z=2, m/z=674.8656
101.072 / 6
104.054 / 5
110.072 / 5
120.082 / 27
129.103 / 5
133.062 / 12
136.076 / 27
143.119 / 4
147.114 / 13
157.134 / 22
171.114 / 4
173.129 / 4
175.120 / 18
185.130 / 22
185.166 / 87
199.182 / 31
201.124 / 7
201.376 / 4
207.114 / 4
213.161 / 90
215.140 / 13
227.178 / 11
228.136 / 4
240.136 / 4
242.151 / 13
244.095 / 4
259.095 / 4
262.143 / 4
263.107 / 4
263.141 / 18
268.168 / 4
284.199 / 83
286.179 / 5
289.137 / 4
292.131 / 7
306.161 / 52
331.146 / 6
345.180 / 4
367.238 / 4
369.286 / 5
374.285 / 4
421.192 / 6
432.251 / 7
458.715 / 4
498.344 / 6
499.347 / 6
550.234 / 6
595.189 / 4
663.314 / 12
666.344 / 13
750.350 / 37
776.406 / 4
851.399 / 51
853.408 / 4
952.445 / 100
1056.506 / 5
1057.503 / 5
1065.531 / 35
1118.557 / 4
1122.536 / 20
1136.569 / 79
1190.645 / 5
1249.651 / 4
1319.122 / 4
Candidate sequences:
1. VLALTTSLEDMR (0.99)
Modified residues: none | Chemical formula: C57H101N15O20S | Share of listed intensity explained: 70% | Backbone bonds with an ion: 11 of 11 | Protein match: C-1-tetrahydrofolate synthase, cytoplasmic (MTHFD1, P11586) | Organism: Homo sapiens | Measured neutral mass: 1347.717 Da
Peaks accounted for: 104.05 = imm(M), 157.13 = LA-CO internal, 173.13 = SL-CO internal, 175.12 = y_1, 185.13 = LA internal, 185.17 = a_2, 201.12 = SL internal, 213.16 = b_2, 215.14 = LT internal, 268.17 = ALT-H2O internal, 284.20 = b_3, 286.18 = ALT internal, 289.14 = y_2-NH3, 306.16 = y_2, 421.19 = y_3, 550.23 = y_4, 663.31 = y_5, 750.35 = y_6, 851.40 = y_7, 952.45 = y_8, 1065.53 = y_9, 1118.56 = y_10-H2O, 1136.57 = y_10, 1249.65 = y_11

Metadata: This sample is of Homo sapiens origin. Recorded for this sample: method: Q Exactive, LC-MS/MS. The method of fragmentation was HCD.